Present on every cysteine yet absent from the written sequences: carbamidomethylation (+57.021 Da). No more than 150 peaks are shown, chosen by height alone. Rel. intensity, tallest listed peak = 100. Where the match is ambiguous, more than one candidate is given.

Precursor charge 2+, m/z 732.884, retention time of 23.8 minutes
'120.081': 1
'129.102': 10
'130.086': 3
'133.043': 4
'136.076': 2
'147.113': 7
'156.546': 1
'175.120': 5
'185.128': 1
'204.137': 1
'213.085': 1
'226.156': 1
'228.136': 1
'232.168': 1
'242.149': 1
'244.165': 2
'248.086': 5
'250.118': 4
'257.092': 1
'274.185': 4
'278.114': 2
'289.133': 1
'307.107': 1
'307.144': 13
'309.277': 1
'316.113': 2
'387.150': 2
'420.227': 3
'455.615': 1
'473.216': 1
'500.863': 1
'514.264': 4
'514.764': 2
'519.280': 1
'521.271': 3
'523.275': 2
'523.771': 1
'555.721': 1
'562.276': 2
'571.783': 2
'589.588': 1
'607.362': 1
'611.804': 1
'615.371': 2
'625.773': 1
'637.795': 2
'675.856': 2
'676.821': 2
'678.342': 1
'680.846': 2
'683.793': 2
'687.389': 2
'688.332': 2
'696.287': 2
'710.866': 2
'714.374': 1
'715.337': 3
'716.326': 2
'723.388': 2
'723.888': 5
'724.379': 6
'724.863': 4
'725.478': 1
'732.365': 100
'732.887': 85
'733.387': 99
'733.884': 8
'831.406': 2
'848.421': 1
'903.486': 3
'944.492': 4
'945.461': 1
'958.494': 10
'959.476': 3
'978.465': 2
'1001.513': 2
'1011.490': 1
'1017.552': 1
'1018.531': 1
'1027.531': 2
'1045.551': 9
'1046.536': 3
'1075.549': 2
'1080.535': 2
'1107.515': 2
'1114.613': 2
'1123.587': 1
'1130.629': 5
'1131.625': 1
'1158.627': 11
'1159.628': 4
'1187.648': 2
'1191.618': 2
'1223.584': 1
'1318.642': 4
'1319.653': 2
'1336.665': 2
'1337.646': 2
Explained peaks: 147.113 (y_1), 307.144 (y_2), 420.227 (y_3), 521.271 (y_4), 903.486 (y_8), 1187.648 (y_11), 675.856 (y_12^2), 278.114 (b_2), 562.276 (b_5), 831.406 (b_8), 944.492 (b_9), 1045.551 (b_10), 523.275 (b_10^2), 1158.627 (b_11), 1318.642 (b_12), 129.102 (y_1-H2O), 130.086 (y_1-NH3), 289.133 (y_2-H2O), 687.389 (y_6-H2O), 1027.531 (b_10-H2O), 514.264 (b_10-H2O^2), 250.118 (a_2), 1017.552 (a_10), 1130.629 (a_11), 723.888 (parent-H2O^2), 724.379 (parent-NH3^2), 732.887 (parent^2), 185.128 (internal AL), 133.043 (imm(C(cam))), 136.076 (imm(Y)), 514.764 (b_10-H2O^2+i), 733.387 (parent^2+i), 733.884 (parent^2+2i), 1131.625 (a_11+i), 1159.628 (b_11+i), 1319.653 (b_12+i)
Putative IDs:
1. NYAGRPTALTLCK (99%)
Calculated monoisotopic mass: 1463.7555 Da | Bond coverage: 8 of 12 | Precursor neutral mass: 1463.753 Da

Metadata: Digest: trypsin. Spectra were recorded on LTQ Orbitrap Elite using HCD fragmentation.